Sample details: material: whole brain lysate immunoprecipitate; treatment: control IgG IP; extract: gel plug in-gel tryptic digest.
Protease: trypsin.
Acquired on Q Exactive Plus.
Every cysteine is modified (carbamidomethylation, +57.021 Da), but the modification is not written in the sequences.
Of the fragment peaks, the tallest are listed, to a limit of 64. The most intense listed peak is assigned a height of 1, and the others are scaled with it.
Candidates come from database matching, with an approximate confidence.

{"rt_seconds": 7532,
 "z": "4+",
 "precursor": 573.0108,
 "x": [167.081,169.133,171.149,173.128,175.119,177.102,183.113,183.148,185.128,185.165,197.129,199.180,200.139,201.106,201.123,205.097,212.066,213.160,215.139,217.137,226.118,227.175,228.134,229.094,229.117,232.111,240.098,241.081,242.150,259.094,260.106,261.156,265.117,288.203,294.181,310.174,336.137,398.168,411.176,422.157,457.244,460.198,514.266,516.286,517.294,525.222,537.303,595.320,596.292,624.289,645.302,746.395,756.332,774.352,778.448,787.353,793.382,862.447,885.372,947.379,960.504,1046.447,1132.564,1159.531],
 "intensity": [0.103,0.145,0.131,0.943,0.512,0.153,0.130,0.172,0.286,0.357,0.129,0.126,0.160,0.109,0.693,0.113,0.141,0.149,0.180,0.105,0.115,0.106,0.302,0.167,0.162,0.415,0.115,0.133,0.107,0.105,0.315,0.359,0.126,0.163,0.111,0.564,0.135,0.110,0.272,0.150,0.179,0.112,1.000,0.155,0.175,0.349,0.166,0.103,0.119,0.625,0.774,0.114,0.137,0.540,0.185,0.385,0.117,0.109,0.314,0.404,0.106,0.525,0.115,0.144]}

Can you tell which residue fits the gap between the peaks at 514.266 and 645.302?
The spacing comes out at 131.036. That corresponds to methionine (M), residue mass 131.040.

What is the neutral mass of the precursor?
2288.014 Da; that is (m/z − 1.00728) times 4.

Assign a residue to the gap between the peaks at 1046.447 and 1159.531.
For a gap of 113.084, the match is leucine or isoleucine (L/I), with residue mass 113.084.

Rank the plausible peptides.
- SWHNVYCVINNQEMGFYK [confident]

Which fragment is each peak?
310.17 y2 | 336.14 internal MGF | 411.18 b3 | 457.24 y3 | 514.27 y4 | 525.22 b4 | 596.29 a5 | 624.29 b5 | 645.30 y5 | 756.33 y6-H2O | 774.35 y6 | 787.35 b6 | 885.37 y7-NH3 | 947.38 b7 | 1046.45 b8 | 1159.53 b9

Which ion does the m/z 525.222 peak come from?
The ion observed at m/z 525.222 is b4. It represents the first 4 residues (SWHN), charge 1+.

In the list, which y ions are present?
y2, y3, y4, y5 and y6.